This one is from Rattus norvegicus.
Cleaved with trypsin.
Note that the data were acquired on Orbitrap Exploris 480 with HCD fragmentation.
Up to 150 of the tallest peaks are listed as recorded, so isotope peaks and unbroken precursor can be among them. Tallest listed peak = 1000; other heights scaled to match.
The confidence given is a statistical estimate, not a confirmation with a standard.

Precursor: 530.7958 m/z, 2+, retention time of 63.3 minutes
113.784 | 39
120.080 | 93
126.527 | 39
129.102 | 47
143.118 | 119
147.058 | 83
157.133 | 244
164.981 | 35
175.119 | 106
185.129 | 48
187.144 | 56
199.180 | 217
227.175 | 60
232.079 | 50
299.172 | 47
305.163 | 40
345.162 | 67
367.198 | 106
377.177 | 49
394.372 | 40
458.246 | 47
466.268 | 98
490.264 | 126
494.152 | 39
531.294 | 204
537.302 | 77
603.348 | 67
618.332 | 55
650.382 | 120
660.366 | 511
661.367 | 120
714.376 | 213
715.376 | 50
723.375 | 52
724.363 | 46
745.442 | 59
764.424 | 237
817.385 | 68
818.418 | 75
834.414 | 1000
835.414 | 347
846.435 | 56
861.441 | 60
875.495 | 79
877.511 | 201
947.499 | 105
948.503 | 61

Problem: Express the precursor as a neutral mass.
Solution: Applying (m/z − 1.00728) × 2 yields 1059.577 Da.

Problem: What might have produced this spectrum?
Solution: LLC[Propionamide]GLLSDR
Certainty: probable

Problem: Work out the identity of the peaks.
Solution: y1 (175.119); a2 (199.180); b2 (227.175); internal-LC[Propionamide]G (345.162); y3 (377.177); b4 (458.246); y4 (490.264); y5 (603.348); y6 (660.366); y6 iso1 (661.367); y7-17 (817.385); y7 (834.414); y7 iso1 (835.414); y8 (947.499); y8 iso1 (948.503)

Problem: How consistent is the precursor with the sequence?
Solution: We calculate m/z 530.7946, so the error is +2.2 ppm.